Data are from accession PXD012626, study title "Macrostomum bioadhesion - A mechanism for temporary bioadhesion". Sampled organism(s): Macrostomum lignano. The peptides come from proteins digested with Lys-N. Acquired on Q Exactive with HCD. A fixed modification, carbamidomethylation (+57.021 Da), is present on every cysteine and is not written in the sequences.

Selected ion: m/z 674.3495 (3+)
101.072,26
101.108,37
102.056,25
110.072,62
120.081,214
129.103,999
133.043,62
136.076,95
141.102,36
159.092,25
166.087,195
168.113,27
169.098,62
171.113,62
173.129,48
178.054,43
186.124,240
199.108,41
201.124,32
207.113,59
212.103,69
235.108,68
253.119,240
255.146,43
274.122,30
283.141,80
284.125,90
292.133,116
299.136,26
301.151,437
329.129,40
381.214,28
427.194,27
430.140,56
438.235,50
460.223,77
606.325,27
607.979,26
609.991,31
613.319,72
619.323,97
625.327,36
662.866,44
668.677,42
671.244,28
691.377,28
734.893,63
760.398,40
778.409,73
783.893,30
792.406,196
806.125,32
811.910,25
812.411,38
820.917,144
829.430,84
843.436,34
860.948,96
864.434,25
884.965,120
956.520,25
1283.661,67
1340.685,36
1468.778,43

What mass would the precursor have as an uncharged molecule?
It is 2020.027 Da, since (m/z − 1.00728) × 3 gives that value.

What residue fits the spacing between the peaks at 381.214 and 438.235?
The gap is 57.021, which matches glycine (G), residue mass 57.021.

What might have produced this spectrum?
* KGDPNSTIIRELGSDGKSF (0.99)

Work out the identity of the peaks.
b3 301.151; b2 186.124; y2 253.119; Imm-F 120.081; b15 2+ 792.406; y1 166.087; b16 2+ 820.917; b17 2+ 884.965; y16 2+ 860.948; b3-NH3 284.125; b3-H2O 283.141; internal PN 212.103; y2-H2O 235.108; b14 2+ 734.893; b2-NH3 169.098; internal LG 171.113; y4 438.235; b12 2+ 662.866; b14 1468.778; precursor-NH3 3+ 668.677; b16-H2O 2+ 13C 812.411; a1 101.108; b15-NH3 2+ 783.893; b13 2+ 691.377; y3 381.214; b2-H2O 168.113; b11 2+ 606.325; internal PNS 299.136; Imm-E 102.056; b16-H2O 2+ 811.910

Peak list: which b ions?
b2, b3, b11, b12, b13, b14, b15, b16 and b17.

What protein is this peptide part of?
FABP domain-containing protein (A0A1I8IW94), residues 287 to 305 (shared; other genes: 1).